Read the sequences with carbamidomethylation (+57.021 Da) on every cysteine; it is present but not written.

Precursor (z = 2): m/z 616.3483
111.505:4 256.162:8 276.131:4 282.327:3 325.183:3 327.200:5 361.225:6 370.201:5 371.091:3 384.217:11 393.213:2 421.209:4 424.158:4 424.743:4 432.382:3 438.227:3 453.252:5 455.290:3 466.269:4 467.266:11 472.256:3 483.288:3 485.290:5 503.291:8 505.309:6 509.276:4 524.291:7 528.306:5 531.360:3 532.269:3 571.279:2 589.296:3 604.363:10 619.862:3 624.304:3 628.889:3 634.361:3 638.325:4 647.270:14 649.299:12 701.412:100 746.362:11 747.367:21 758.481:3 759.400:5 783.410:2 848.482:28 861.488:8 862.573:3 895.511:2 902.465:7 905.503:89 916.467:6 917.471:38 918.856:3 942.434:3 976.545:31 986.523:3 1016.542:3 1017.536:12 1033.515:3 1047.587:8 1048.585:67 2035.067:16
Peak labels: 604.363 y6, 701.412 y7 +P, 848.482 y8 +F, 424.743 y8^2+, 905.503 y9 +G, 453.252 y9^2+, 976.545 y10 +A, 1047.587 y11 +A, 524.291 y11^2+, 256.162 b3 +ALA, 327.200 b4 +A, 384.217 b5 +G, 986.523 b11, 276.131 int(AGF)
Ranked matches:
#1 ALAAGFPVSTAVK (confidence 99%)
PTMs: none
Molecular formula: C57H94N14O16
Theoretical neutral mass: 1230.6972 Da
Cleavages seen: 7 of 12
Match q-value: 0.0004
From protein: acetyl-CoA C-acyltransferase (PDIGIT_LOCUS3605, A0A9W4U690)
Protein positions: 136-148
Organism: Periconia digitata
Neutral mass: 1230.682 Da
Specificity: one end was not made by the enzyme
Residues the ladder does not order: A1-L2, V8-A11, V12-K13

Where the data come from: Derived from Periconia digitata. Recorded for this sample: strain: Y3 (CNCM I-4278); material: mycelium. The peptides come from proteins digested with trypsin. Measured on timsTOF Pro.